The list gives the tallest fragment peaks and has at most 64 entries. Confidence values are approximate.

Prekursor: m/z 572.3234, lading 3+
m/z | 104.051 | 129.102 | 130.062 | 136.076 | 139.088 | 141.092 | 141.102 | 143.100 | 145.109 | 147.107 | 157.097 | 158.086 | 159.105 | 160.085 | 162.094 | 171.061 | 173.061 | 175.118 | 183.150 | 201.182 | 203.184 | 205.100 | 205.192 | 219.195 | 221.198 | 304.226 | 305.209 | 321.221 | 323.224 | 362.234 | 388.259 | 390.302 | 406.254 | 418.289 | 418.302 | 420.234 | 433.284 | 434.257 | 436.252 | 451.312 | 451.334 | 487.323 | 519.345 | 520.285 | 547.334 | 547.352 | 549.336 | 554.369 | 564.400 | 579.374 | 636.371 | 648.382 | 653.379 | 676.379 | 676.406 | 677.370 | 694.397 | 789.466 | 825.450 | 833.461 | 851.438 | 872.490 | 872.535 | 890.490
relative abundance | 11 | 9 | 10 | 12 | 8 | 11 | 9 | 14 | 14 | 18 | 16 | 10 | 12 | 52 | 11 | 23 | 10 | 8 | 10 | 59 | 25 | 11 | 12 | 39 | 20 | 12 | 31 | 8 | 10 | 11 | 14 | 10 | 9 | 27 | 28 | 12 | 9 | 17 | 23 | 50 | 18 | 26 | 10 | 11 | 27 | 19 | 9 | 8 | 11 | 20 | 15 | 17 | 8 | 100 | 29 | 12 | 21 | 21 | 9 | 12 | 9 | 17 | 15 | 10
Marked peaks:
m/z 451.31: y1 +K(itraq8)
m/z 579.37: y3 +GA
m/z 694.40: y4 +D
m/z 825.45: y5 +M
m/z 520.29: y7^2+ +IT
m/z 418.30: b1 +(itraq8)-L
m/z 547.33: b2 +E
m/z 676.38: b3 +E
m/z 789.47: b4 +I
m/z 676.41: y4-18
m/z 677.37: y4-17
m/z 872.49: b5-18
m/z 390.30: a1
m/z 519.35: a2
m/z 648.38: a3
m/z 104.05: M immonium
m/z 305.21: tag ion
Putative IDs:
1. (itraq8)-LEEITMDGAK(itraq8) [very strong]
Molecular formula: C60[13C]14H127N17[15N]2O24S
Monoisotopic mass: 1713.9432 Da
Matched intensity: 37%
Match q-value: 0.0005
Neutral mass: 1713.948 Da

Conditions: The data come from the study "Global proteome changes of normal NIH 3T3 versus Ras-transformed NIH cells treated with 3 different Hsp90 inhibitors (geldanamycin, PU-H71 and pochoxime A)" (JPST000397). Biological source: Mus musculus. Sample details: material: cultured fibroblast cells; time: 24 h treatment; medium: DMEM with 10% fetal bovine serum; mixed in run: normal NIH-3T3 and Ras-transformed NIH-3T3 cells treated with vehicle (DMSO), geldanamycin, PU-H71 or pochoxime A. Proteolytic enzyme: trypsin. Instrument used: TripleTOF 5600.